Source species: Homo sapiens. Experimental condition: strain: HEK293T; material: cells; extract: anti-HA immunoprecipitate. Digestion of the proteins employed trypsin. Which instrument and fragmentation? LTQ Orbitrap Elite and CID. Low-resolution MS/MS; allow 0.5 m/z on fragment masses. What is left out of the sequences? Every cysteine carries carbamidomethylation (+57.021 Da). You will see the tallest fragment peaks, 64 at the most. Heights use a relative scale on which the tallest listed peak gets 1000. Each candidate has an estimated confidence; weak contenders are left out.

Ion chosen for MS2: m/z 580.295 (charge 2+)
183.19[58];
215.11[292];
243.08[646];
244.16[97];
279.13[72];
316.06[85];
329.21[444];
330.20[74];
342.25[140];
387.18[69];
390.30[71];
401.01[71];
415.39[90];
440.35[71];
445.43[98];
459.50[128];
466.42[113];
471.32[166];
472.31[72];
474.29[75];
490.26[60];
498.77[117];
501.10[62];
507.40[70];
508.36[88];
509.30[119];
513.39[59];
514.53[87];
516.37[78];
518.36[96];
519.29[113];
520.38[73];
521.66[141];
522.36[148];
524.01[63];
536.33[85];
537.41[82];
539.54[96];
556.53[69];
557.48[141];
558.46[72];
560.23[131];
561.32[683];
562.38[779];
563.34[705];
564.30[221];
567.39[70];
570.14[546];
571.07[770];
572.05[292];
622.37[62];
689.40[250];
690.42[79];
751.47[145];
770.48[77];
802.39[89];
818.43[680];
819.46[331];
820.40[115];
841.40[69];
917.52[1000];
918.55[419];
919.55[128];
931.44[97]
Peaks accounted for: 445.43 is y4, 560.23 is y5 +D, 689.40 is y6 +E, 818.43 is y7 +E, 917.52 is y8 +V, 459.50 is y8^2, 243.08 is b2 +VE(me), 342.25 is b3 +V, 471.32 is b4 +E, 215.11 is a2, 571.07 is p-H2O^2, 472.31 is b4 M+1, 690.42 is y6 M+1, 819.46 is y7 M+1, 918.55 is y8 M+1
Plausible peptides:
#1 VE(me)VEEDGQLK - 0.85
PTMs: methylation on E2
Cleavages seen: 5 of 9
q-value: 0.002